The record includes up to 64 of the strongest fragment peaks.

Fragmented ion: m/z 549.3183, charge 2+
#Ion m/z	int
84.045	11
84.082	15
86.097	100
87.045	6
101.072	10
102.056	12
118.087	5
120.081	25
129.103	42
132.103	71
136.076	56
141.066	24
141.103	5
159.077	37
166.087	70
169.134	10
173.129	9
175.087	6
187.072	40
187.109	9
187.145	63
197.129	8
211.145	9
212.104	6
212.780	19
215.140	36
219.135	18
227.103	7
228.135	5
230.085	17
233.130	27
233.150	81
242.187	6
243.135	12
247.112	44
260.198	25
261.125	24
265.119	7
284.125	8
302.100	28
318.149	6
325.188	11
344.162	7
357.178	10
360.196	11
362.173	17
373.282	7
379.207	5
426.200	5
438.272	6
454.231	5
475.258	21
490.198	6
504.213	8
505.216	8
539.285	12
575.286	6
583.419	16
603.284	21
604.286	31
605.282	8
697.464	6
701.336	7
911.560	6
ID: GEDVNPLIKL
Estimated confidence: 99%
Modifications: none
Formula: C49H84N12O16
Theoretical neutral mass: 1096.6128 Da
Intensity explained: 34%
Bond coverage: 7 of 9
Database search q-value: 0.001
Protein: DNA mismatch repair protein Msh3 (MSH3, P20585)
Neutral mass: 1096.622 Da
Order not fixed by the main ion series: G1-E2, P6-L7
Assignments:
84.045 immonium E-H2O
84.082 immonium K-NH3
86.097 immonium L/I
102.056 immonium E
132.103 y1+
159.077 a2+
187.072 b2+
242.187 y2-H2O+
260.198 y2+
302.100 b3+
325.188 int(NPL)
373.282 y3+
426.200 int(DVNP)
438.272 int(NPLI)
475.258 b9-NH3++
583.419 y5+
697.464 y6+
911.560 y8+

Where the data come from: The sample originates from Homo sapiens. Sample details: strain: HAP1; material: cultured cells; extract: HLA class I immunopeptides (W6/32 immunoprecipitation). Data were acquired on peptides that had not been treated with a protease. Spectra were recorded on Q Exactive HF using HCD fragmentation.